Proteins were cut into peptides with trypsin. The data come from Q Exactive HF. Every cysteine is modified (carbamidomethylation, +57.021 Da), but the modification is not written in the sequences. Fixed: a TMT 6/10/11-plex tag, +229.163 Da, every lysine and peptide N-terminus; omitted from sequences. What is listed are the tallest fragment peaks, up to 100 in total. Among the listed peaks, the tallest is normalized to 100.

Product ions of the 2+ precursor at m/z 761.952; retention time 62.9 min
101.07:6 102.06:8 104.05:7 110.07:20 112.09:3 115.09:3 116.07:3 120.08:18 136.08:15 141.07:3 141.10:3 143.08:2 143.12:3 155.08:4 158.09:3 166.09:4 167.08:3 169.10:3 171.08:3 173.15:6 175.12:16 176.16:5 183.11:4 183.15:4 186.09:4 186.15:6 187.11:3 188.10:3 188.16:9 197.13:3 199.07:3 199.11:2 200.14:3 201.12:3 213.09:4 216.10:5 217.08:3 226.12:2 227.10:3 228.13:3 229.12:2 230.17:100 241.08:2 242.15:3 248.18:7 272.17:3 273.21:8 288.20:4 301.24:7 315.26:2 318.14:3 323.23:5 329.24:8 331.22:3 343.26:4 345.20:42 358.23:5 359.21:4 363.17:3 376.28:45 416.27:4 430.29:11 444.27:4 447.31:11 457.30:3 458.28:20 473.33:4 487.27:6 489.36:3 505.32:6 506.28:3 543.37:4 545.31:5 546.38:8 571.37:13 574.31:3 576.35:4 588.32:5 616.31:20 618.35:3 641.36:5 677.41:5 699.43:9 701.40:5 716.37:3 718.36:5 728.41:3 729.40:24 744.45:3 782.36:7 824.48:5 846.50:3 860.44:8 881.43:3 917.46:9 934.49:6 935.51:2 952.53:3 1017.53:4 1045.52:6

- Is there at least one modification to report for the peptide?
  No modification to report.

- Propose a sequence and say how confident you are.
  DIIQFTAEK
Confidence: confident, 99%
Other candidates: -

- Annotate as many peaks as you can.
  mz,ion
376.28,y1
505.32,y2
576.35,y3
677.41,y4
824.48,y5
952.53,y6
345.20,b1
458.28,b2
571.37,b3
699.43,b4
846.50,b5
935.51,y6-NH3
430.29,a2
543.37,a3
101.07,imm Q
102.06,imm E
120.08,imm F
230.17,cleaved tag

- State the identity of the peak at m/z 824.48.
  The peak at m/z 824.48 is y5: the last 5 residues (FTAEK), charge 1+.

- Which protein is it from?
  Molybdopterin synthase catalytic subunit (Mocs2, Q9Z223), residues 45 to 53.